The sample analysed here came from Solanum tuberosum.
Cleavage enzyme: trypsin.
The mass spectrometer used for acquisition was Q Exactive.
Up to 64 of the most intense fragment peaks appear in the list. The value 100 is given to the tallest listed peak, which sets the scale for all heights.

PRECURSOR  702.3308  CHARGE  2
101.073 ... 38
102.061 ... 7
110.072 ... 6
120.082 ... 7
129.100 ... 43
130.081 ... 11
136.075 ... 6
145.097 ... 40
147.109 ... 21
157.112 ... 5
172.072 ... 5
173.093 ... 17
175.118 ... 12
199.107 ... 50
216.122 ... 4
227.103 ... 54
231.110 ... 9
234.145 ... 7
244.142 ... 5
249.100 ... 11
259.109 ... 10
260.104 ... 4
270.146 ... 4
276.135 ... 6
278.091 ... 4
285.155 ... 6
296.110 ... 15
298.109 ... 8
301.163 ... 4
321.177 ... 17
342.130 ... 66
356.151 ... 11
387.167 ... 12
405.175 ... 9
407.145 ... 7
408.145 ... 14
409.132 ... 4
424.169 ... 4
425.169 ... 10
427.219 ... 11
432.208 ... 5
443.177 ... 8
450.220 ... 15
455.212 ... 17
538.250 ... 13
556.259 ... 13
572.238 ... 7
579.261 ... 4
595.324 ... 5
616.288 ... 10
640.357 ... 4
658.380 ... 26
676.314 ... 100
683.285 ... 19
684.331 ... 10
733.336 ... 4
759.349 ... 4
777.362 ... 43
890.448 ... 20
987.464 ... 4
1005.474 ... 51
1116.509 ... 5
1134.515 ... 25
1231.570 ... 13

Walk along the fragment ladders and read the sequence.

Charge 2+ and m/z 702.3308 put the neutral mass of the precursor at 1402.647 Da.

y ions, from the C-terminus, starting at water plus a proton (19.018):
y2 234.145: +215.127 = a gap that could be K + S
y3 321.177: +87.032 = S
y4 450.220: +129.043 = E
y5 579.261: +129.041 = E
y6 676.314: +97.053 = P
y7 777.362: +101.048 = T
y8 890.448: +113.086 = L/I
y9 1005.474: +115.026 = D
y10 1134.515: +129.041 = E
y11 1231.570: +97.055 = P
Delta (MH+ - last y): 172.08 = a gap that could be A + T

Stepping through the b ions from the N-terminus, beginning from a proton (1.007):
b2 173.093: +172.086 = a gap that could be A + T
b3 270.146: +97.053 = P

What the steps support is [172.086]PEDLTPEES[215.127]; they leave the rest open. L is written for L/I.

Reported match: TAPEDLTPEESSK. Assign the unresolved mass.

172.086: TA, 172.085 by calculation
215.127: SK, 215.127 by calculation
Whole peptide: calculated 1402.646 Da, measured 1402.647.

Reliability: 0.99
Fragment ions:
- 676.314: y6+
- 342.130: internal PED
- 1005.474: y9+
- 777.362: y7+
- 145.097: a2+
- 1134.515: y10+
- 890.448: y8+
- 173.093: b2+
- 455.212: internal PEDL
- 321.177: y3+
- 450.220: y4+
- 556.259: internal PEDLT
- 1231.570: y11+
- 427.219: internal DLTP
- 616.288: y11++
- 443.177: internal PEES
- 234.145: y2+
- 1116.509: y10-H2O+
- 432.208: y4-H2O+
- 579.261: y5+
- 759.349: y7-H2O+
- 987.464: y9-H2O+
- 270.146: b3+